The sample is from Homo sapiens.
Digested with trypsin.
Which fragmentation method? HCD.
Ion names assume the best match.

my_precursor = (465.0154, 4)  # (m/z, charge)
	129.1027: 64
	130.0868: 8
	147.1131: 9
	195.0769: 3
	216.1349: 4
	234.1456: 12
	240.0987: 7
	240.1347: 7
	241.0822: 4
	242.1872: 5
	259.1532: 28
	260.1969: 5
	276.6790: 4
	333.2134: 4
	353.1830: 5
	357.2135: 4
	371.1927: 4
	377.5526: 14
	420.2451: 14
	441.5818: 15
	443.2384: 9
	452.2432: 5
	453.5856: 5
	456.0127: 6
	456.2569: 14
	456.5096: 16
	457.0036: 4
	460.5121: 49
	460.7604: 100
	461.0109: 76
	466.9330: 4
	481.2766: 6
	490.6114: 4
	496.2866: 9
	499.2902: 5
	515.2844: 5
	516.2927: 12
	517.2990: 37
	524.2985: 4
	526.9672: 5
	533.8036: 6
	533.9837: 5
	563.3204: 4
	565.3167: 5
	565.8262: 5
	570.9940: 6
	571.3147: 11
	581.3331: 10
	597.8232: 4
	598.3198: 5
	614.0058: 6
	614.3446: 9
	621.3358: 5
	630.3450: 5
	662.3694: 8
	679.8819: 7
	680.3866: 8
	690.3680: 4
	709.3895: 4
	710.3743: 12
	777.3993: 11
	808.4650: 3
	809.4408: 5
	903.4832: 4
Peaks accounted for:
147.1131 → y1
234.1456 → y2
333.2134 → y3
420.2451 → y4
517.2990 → y5
259.1532 → y5++
903.4832 → y8
452.2432 → y8++
516.2927 → y9++
565.8262 → y10++
377.5526 → y10+++
630.3450 → y11++
679.8819 → y12++
453.5856 → y12+++
496.2866 → y13+++
533.9837 → y14+++
371.1927 → b3
499.2902 → b4
129.1027 → y1-H2O
130.0868 → y1-NH3
216.1349 → y2-H2O
443.2384 → y8-H2O++
621.3358 → y11-H2O++
240.0987 → b2-H2O
241.0822 → b2-NH3
353.1830 → b3-H2O
481.2766 → b4-H2O
581.3331 → b5-NH3
709.3895 → b6-H2O
710.3743 → b6-NH3
808.4650 → b7-H2O
809.4408 → b7-NH3
597.8232 → b10-H2O++
598.3198 → b10-NH3++
662.3694 → b11-NH3++
460.5121 → prec-H2O++++
460.7604 → prec-NH3++++
242.1872 → internal IK
357.2135 → internal KVE
515.2844 → internal KEEK
461.0109 → prec-NH3++++ iso1
680.3866 → y12++ iso1
Candidates:
1. QEIKVEVKEEKPSVSK [99%]
Modified residues: none
Chemical formula: C81H141N21O28
Precursor error: +3.8 ppm
Matched intensity: 80%
Taxon: Homo sapiens
Neutral mass: 1856.032 Da
Stretches of unproven order: Q1-E2, E9-K11